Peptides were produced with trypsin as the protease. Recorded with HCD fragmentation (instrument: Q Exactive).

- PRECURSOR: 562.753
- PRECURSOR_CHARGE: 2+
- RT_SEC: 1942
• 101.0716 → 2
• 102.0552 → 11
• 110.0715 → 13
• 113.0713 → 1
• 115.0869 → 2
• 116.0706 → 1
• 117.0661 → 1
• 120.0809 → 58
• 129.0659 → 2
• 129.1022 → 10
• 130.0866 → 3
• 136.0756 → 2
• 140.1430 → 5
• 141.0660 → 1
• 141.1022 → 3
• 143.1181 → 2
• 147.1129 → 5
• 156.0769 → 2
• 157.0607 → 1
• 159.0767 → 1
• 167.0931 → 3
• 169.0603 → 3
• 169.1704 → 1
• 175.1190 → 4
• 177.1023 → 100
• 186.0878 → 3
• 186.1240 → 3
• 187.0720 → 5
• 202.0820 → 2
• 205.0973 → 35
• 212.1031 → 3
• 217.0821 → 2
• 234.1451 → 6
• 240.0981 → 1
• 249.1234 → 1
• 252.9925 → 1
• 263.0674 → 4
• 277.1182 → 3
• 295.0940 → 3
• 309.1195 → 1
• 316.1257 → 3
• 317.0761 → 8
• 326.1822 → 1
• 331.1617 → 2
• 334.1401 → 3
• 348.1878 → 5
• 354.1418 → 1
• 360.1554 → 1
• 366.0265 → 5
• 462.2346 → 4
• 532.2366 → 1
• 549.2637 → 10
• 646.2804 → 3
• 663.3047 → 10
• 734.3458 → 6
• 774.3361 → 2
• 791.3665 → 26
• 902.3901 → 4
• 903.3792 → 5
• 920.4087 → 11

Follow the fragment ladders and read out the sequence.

The precursor, m/z 562.753 with charge state 2+, has neutral mass 1123.491 Da.

From a start of water plus a proton (19.018), the y ions read from the C-terminal end:
y1 147.1129: +128.0951 = K
y2 234.1451: +87.0322 = S
y3 348.1878: +114.0427 = N
y4 462.2346: +114.0468 = N
y5 549.2637: +87.0291 = S
y6 663.3047: +114.0410 = N
y7 734.3458: +71.0411 = A
y8 791.3665: +57.0207 = G
y9 920.4087: +129.0422 = E
What remains between the final y ion and the whole peptide (MH+)? 204.09 = tentatively F + G, order unknown

b series | from N-terminus | start H+ (1.007):
b2 205.0973: +204.0900 = tentatively F + G, order unknown
b3 334.1401: +129.0428 = E

Together the steps give <gap 204.0900>EGANSNNSK, with each open stretch written as its mass.

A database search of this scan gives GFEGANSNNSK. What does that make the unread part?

Gap 204.0900 -> GF (204.090)
The peptide's calculated mass is 1123.489 Da.

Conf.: 0.99
Peak assignments: a2+ = 177.1023 | Imm-F = 120.0809 | b2+ = 205.0973 | y8+ = 791.3665 | Imm-E = 102.0552 | y9+ = 920.4087 | y1-H2O+ = 129.1022 | y6+ = 663.3047 | y5+ = 549.2637 | y2+ = 234.1451 | y7+ = 734.3458 | y1+ = 147.1129 | y9-NH3+ = 903.3792 | y3+ = 348.1878 | EG internal = 187.0720 | y4+ = 462.2346 | y9-H2O+ = 902.3901 | y6-NH3+ = 646.2804 | AN internal = 186.0878 | y1-NH3+ = 130.0866 | b3+ = 334.1401 | EG-H2O internal = 169.0603 | b3-H2O+ = 316.1257 | FE internal = 277.1182 | y8-NH3+ = 774.3361 | y3-NH3+ = 331.1617 | NS internal = 202.0820 | GA internal = 129.0659 | GA-CO internal = 101.0716 | EG-CO internal = 159.0767 | FE-CO internal = 249.1234 | y5-NH3+ = 532.2366